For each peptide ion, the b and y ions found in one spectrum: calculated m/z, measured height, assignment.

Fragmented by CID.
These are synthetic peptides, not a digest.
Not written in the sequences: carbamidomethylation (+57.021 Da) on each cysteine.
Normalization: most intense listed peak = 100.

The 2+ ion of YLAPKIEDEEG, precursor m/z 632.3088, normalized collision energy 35
205.082	3	y2
277.155	62	b2
334.124	1	y3
348.192	44	b3
410.190	1	y7^2
445.245	1	b4
449.151	4	y4
458.717	2	y8^2
465.750	1	b8^2
494.235	21	y9^2
530.271	7	b9^2
550.777	1	y10^2
573.340	2	b5
578.194	3	y5
594.793	100	b10^2
686.424	7	b6
691.278	2	y6
815.466	10	b7
819.373	2	y7
916.426	91	y8
930.493	6	b8
987.463	89	y9
1059.536	28	b9
1100.547	2	y10
1188.578	1	b10

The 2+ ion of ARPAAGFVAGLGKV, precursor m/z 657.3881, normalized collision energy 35
228.146	9	b2
246.181	7	y2
303.203	14	y3
322.211	1	y7^2
325.198	1	b3
336.185	1	b7^2
385.719	4	b8^2
396.235	3	b4
416.287	4	y4
421.238	3	b9^2
424.255	1	y9^2
449.748	10	b10^2
467.272	5	b5
473.308	14	y5
495.293	2	y11^2
506.290	7	b11^2
524.294	4	b6
534.801	7	b12^2
543.819	4	y12^2
544.345	19	y6
598.849	25	b13^2
621.870	3	y13^2
643.414	10	y7
671.362	13	b7
770.431	35	b8
790.482	2	y8
841.468	48	b9
847.504	4	y9
898.489	40	b10
918.541	4	y10
989.578	1	y11
1011.573	100	b11
1068.595	72	b12
1086.631	38	y12
1196.690	2	b13

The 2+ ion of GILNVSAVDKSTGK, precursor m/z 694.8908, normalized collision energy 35
204.134	1	y2
284.197	4	b3
305.182	3	y3
392.214	9	y4
398.240	5	b4
403.224	1	y8^2
446.740	3	y9^2
496.275	3	y10^2
497.308	11	b5
499.287	1	b10^2
520.309	18	y5
542.803	2	b11^2
553.296	21	y11^2
584.340	4	b6
593.327	2	b12^2
609.838	50	y12^2
621.838	5	b13^2
635.336	15	y6
655.377	5	b7
666.380	10	y13^2
734.404	17	y7
754.446	6	b8
805.441	24	y8
869.473	6	b9
892.473	100	y9
991.542	20	y10
997.568	2	b10
1084.600	3	b11
1105.585	19	y11
1185.647	3	b12
1218.669	4	y12
1242.669	5	b13

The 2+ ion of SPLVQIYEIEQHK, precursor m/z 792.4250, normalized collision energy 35
284.172	5	y2
298.176	21	b3
392.203	1	y6^2
397.245	20	b4
412.230	8	y3
473.735	1	y7^2
525.303	19	b5
530.277	6	y8^2
541.273	22	y4
594.306	5	y9^2
638.387	29	b6
643.841	21	y10^2
654.357	22	y5
700.383	21	y11^2
719.372	11	b12^2
748.909	12	y12^2
783.400	80	y6
801.451	4	b7
930.493	16	b8
946.463	100	y7
1043.577	20	b9
1059.547	61	y8
1172.620	16	b10
1187.605	86	y9
1286.674	22	y10
1300.678	9	b11
1399.758	6	y11
1437.737	7	b12
1496.811	1	y12

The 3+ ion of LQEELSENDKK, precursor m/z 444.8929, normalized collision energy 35
138.108	1	y2^2
147.113	1	y1
242.150	12	b2
252.642	1	y4^2
275.208	11	y2
317.164	1	y5^2
360.680	3	y6^2
371.193	2	b3
390.235	1	y3
417.222	5	y7^2
481.743	5	y8^2
500.235	3	b4
504.278	2	y4
546.264	100	y9^2
593.783	1	b10^2
610.294	16	y10^2
613.319	5	b5
633.320	2	y5
700.351	1	b6
720.352	3	y6
829.394	1	b7
833.436	1	y7
943.437	1	b8
962.479	1	y8
1058.464	1	b9
1091.521	1	y9

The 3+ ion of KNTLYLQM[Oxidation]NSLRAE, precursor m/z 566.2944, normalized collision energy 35
188.103	1	y3^2
219.098	11	y2
229.142	1	b4^2
243.145	4	b2
288.161	1	y5^2
310.674	1	b5^2
344.193	3	b3
345.182	4	y6^2
367.216	8	b6^2
375.199	31	y3
431.245	15	b7^2
457.277	25	b4
482.729	38	y8^2
488.283	69	y4
504.763	32	b8^2
539.271	64	y9^2
575.315	29	y5
605.300	45	b10^2
620.340	100	b5
620.803	100	y10^2
661.842	16	b11^2
677.345	8	y11^2
689.358	48	y6
727.869	4	y12^2
733.424	45	b6
739.893	88	b12^2
775.411	74	b13^2
784.891	2	y13^2
836.393	33	y7
861.483	29	b7
964.452	3	y8
1008.518	4	b8
1077.536	1	y9
1122.561	1	b9
1240.599	1	y10

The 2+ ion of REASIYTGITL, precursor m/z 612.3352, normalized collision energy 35
233.150	34	y2
279.156	1	b5^2
286.151	1	b2
346.234	1	y3
357.188	1	b3
360.687	1	b6^2
403.255	3	y4
411.211	1	b7^2
439.722	3	b8^2
444.220	1	b4
496.264	22	b9^2
504.303	12	y5
546.788	100	b10^2
557.304	13	b5
667.366	9	y6
720.367	16	b6
780.450	1	y7
821.415	10	b7
867.482	1	y8
878.437	11	b8
938.519	1	y9
991.521	78	b9
1092.568	2	b10

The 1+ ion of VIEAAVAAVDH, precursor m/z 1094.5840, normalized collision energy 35
342.202	1	b3
370.172	4	y3
413.239	4	b4
441.209	15	y4
484.277	15	b5
512.246	28	y5
583.345	20	b6
611.315	11	y6
654.382	44	b7
682.352	11	y7
725.419	100	b8
753.389	29	y8
824.488	43	b9
882.432	8	y9
939.515	7	b10
995.516	1	y10

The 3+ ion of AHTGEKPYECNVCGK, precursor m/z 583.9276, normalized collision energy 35
182.586	1	y3^2
204.134	2	y2
209.103	29	b2
289.142	1	y5^2
310.151	6	b3
364.165	5	y3
367.172	1	b4
369.157	1	y6^2
433.678	3	y7^2
442.717	2	b8^2
463.233	2	y4
496.215	3	b5
507.238	2	b9^2
515.210	1	y8^2
563.736	25	y9^2
577.276	9	y5
624.310	1	b6
627.784	8	y10^2
644.275	1	b11^2
692.305	4	y11^2
693.809	3	b12^2
720.816	100	y12^2
721.363	100	b7
737.307	6	y6
802.335	3	b14^2
839.869	1	y14^2
866.349	6	y7
884.426	1	b8
1029.413	1	y8
1126.466	9	y9
1287.542	1	b11
1386.611	1	b12

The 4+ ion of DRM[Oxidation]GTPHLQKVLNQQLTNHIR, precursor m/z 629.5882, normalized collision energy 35
175.119	1	y1
180.440	1	y4^3
210.089	1	b3^2
238.600	1	b4^2
251.817	1	y6^3
294.503	1	y7^3
308.817	1	b8^3
320.680	3	y5^2
337.650	2	b6^2
351.503	1	b9^3
375.204	4	y9^3
377.222	6	y6^2
406.179	11	b7^2
412.898	1	y10^3
425.262	12	y3
427.224	1	b11^3
462.721	11	b8^2
464.919	3	b12^3
476.192	4	b4
488.620	12	y12^3
505.281	4	y8^2
531.306	4	y13^3
539.305	35	y4
545.619	15	b14^3
562.302	8	y9^2
577.240	45	b5
588.305	14	b15^3
590.798	18	b10^2
618.844	3	y10^2
640.332	100	b11^2
640.353	100	y5
647.038	9	y16^3
659.683	9	b17^3
680.720	4	y17^3
696.874	26	b12^2
697.697	13	b18^3
699.727	5	y18^3
732.426	17	y12^2
743.383	21	b19^3
748.739	6	y19^3
753.437	91	y6
781.078	10	b20^3
796.455	31	y13^2
800.773	5	y20^3
811.352	18	b7
817.925	7	b14^2
852.997	35	y14^2
881.495	29	y7
921.526	5	y15^2
924.436	5	b8
938.497	6	b16^2
970.053	1	y16^2
989.020	3	b17^2
1009.554	4	y8
1020.577	1	y17^2
1046.042	4	b18^2
1052.494	2	b9
1114.571	1	b19^2
1122.605	1	y19^2
1123.597	2	y9
1180.589	1	b10
1200.656	1	y20^2
1236.681	1	y10
1279.658	1	b11
1335.749	1	y11
1392.742	1	b12
1463.844	1	y12
1591.903	1	y13

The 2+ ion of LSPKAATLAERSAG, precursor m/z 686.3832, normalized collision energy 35
201.123	1	b2
234.108	1	y3
298.176	1	b3
335.200	1	b7^2
352.190	1	y7^2
390.210	4	y4
426.271	1	b4
427.261	1	b9^2
438.233	1	y9^2
497.308	4	b5
519.252	4	y5
537.799	3	y11^2
568.345	3	b6
569.833	5	b11^2
586.325	100	y12^2
590.289	10	y6
613.349	5	b12^2
629.841	5	y13^2
648.867	9	b13^2
669.393	8	b7
703.373	7	y7
782.477	3	b8
804.421	10	y8
853.514	1	b9
875.458	14	y9
946.495	19	y10
982.557	2	b10
1074.590	2	y11
1138.658	1	b11
1171.643	3	y12
1225.690	1	b12